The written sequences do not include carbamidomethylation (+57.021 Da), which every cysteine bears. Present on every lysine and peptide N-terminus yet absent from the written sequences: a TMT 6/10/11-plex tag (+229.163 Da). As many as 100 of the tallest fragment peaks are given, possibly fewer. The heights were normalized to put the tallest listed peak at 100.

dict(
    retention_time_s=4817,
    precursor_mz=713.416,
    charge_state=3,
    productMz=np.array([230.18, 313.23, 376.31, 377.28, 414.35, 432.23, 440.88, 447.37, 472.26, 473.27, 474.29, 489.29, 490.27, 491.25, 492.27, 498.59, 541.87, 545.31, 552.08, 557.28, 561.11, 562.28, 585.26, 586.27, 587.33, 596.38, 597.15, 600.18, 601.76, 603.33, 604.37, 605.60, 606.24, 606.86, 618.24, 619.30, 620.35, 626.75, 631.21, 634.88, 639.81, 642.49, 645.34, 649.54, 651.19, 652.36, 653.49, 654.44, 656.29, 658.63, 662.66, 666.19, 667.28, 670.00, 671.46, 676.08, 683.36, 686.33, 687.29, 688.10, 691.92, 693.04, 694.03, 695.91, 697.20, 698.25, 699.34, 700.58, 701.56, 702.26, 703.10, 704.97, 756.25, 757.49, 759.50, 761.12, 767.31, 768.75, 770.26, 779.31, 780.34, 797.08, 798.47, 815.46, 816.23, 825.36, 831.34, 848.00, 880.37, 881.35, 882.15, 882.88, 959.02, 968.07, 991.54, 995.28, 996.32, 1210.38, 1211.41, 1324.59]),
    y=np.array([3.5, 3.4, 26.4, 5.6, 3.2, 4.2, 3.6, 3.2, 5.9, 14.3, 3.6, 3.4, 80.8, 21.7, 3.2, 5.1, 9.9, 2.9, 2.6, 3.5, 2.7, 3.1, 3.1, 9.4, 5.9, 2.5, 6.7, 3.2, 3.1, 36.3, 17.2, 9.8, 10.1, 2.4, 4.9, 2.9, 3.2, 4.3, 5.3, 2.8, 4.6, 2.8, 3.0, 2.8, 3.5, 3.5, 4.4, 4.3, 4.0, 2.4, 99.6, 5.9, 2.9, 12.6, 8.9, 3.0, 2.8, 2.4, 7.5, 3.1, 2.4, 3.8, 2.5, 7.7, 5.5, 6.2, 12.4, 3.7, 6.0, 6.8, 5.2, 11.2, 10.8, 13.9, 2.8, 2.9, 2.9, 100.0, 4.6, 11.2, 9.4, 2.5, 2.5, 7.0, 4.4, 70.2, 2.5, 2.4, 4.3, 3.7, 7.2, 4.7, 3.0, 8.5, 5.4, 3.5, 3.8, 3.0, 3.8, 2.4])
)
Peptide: YCILTDSQLVLLNK
ID confidence: very high
Calculated mass: 2137.2223 Da; Backbone bonds with an ion: 9 of 13; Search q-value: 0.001; Protein: Isoform 2 of Ras GTPase-activating protein nGAP (RASAL2, Q9UJF2-2); Location: 94-107; Organism: Homo sapiens; Observed mass: 2137.226 Da; Order not fixed by the main ion series: Y1-I3, D6-S7, V10-L11
Identified fragments: 376.31: y1, 490.27: y2, 603.33: y3, 815.46: y5, 666.19: b3, 779.31: b4, 880.37: b5, 541.87: b7 2+, 606.24: b8 2+, 662.66: b9 2+, 768.75: b11 2+, 825.36: b12 2+, 473.27: y2-NH3, 586.27: y3-NH3, 699.34: y4-NH3, 671.46: y10-H2O 2+, 377.28: y1 iso1, 474.29: y2-NH3 iso1, 491.25: y2 iso1, 604.37: y3 iso1, 667.28: b3 iso1

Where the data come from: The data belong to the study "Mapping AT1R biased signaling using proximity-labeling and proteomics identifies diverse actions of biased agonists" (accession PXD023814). The biological material was derived from Homo sapiens. The peptides come from proteins digested with trypsin. Dissociation method: CID. MS2 resolution: low (0.5 m/z tolerance).